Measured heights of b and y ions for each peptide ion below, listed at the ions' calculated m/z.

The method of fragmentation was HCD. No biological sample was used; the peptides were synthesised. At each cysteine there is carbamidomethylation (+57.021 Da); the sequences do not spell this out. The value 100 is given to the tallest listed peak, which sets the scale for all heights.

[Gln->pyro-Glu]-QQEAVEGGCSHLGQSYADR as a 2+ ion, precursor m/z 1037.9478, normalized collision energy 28
175.119   39 "y1"
240.098   12 "b2"
290.146   12 "y2"
361.183   11 "y3"
369.140   48 "b3"
440.178   96 "b4"
524.246   12 "y4"
539.246   37 "b5"
611.278   34 "y5"
704.307   59 "y13++"
768.828   50 "y14++"
796.358   100 "y7"
818.363   25 "y15++"
853.881   44 "y16++"
909.442   44 "y8"
1046.501   25 "y9"
1133.533   21 "y10"
1166.453   30 "b11"
1279.537   44 "b12"
1336.559   16 "b13"
1350.586   14 "y12"
1407.607   49 "y13"
1536.650   36 "y14"

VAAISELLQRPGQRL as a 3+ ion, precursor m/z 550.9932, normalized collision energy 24
171.113   26 "b2"
242.150   17 "b3"
355.234   5 "b4"
363.722   1 "y6++"
427.751   2 "y7++"
484.293   4 "y8++"
540.835   5 "y9++"
570.336   2 "y5"
605.357   9 "y10++"
648.873   72 "y11++"
705.415   32 "y12++"
740.933   100 "y13++"
776.452   31 "y14++"

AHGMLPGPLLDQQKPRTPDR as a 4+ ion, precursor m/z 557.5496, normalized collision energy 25
175.119   9 "y1"
209.103   41 "b2"
266.125   4 "b3"
304.155   3 "b6++"
332.665   6 "b7++"
371.204   3 "y6++"
375.876   4 "y9+++"
381.192   26 "b8++"
397.165   7 "b4"
414.218   5 "y10+++"
435.251   2 "y7++"
437.734   11 "b9++"
451.913   11 "y11+++"
494.276   4 "b10++"
499.281   8 "y8++"
510.249   41 "b5"
521.958   74 "y13+++"
540.965   2 "y14+++"
563.310   28 "y9++"
573.316   98 "y15+++"
607.302   1 "b6"
611.011   18 "y16+++"
614.333   2 "b17+++"
620.823   86 "y10++"
654.691   3 "y17+++"
664.324   69 "b7"
673.698   36 "y18+++"
677.365   100 "y11++"
679.848   1 "b13++"
685.026   5 "b19+++"
733.907   37 "y12++"
761.376   1 "b8"
782.434   22 "y13++"
810.944   23 "y14++"
859.471   33 "y15++"
874.460   16 "b9"
1102.571   1 "b11"

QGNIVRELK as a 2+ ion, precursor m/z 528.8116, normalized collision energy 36
147.113   71 "y1"
186.087   20 "b2"
260.197   53 "y2"
300.130   21 "b3"
389.239   8 "y3"
399.217   9 "b7++"
413.214   3 "b4"
436.272   9 "y7++"
455.759   50 "b8++"
464.782   10 "y8++"
512.283   7 "b5"
545.341   40 "y4"
644.409   100 "y5"
668.384   11 "b6"
757.493   40 "y6"
797.426   24 "b7"
871.536   60 "y7"
910.510   23 "b8"
928.557   61 "y8"

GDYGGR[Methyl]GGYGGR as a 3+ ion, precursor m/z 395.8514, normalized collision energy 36
173.056   7 "b2"
175.119   6 "y1"
232.140   1 "y2"
289.162   4 "y3"
368.696   2 "y7++"
397.207   13 "y8++"
425.718   100 "y9++"
452.225   2 "y4"
507.249   27 "y10++"
509.247   4 "y5"
566.268   18 "y6"

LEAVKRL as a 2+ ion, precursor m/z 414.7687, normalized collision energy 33
243.134   40 "b2"
258.187   2 "y4++"
288.203   5 "y2"
293.705   30 "y5++"
314.171   10 "b3"
349.221   36 "b6++"
358.227   46 "y6++"
416.298   22 "y3"
515.366   19 "y4"
586.404   100 "y5"
697.436   3 "b6"
715.446   37 "y6"

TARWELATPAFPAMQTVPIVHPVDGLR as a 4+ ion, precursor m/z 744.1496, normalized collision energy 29
173.092   7 "b2"
175.119   22 "y1"
328.690   4 "y6++"
329.193   11 "b3"
345.224   33 "y3"
397.219   11 "y7++"
446.754   4 "y8++"
460.251   4 "y4"
465.246   11 "b8++"
513.772   11 "b9++"
521.289   4 "y14+++"
549.291   19 "b10++"
551.822   70 "y10++"
577.319   78 "y16+++"
601.356   15 "y11++"
622.825   11 "b11++"
626.342   26 "y17+++"
644.315   11 "b5"
651.880   11 "y12++"
656.373   70 "y6"
671.351   11 "b12++"
682.372   26 "y19+++"
715.909   19 "y13++"
757.399   15 "b6"
781.430   22 "y14++"
793.432   30 "y7"
816.948   11 "y15++"
820.442   7 "y23+++"
828.436   26 "b7"
865.475   59 "y16++"
892.500   11 "y8"
929.484   63 "b8"
936.477   4 "b17++"
939.009   11 "y17++"
974.527   4 "y18++"
1023.054   11 "y19++"
1097.574   44 "b10"
1102.637   100 "y10"
1201.705   11 "y11"
1244.642   52 "b11"
1302.753   7 "y12"

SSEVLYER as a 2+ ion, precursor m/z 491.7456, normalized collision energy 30
175.071   23 "b2"
175.119   18 "y1"
290.658   3 "y4++"
304.114   24 "b3"
304.162   11 "y2"
403.182   9 "b4"
467.225   54 "y3"
516.266   2 "b5"
580.309   100 "y4"
679.377   70 "y5"
808.420   49 "y6"
895.452   7 "y7"

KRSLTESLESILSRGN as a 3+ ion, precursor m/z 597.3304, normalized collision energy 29
133.061   7 "y1"
190.082   3 "y2"
273.653   4 "y5++"
346.183   8 "y3"
358.208   5 "b6++"
373.711   3 "y7++"
401.725   12 "b7++"
433.215   55 "y4"
438.233   2 "y8++"
458.267   30 "b8++"
485.319   2 "b4"
522.788   49 "b9++"
546.299   100 "y5"
566.304   41 "b10++"
586.367   3 "b5"
622.846   23 "b11++"
659.383   27 "y6"
679.388   11 "b12++"
715.410   10 "b6"
722.904   3 "b13++"
746.416   63 "y7"
800.954   3 "b14++"
802.442   11 "b7"
829.465   2 "b15++"
875.458   31 "y8"
915.526   11 "b8"
988.542   2 "y9"
1044.568   8 "b9"
1075.574   2 "y10"
1131.600   3 "b10"
1244.684   1 "b11"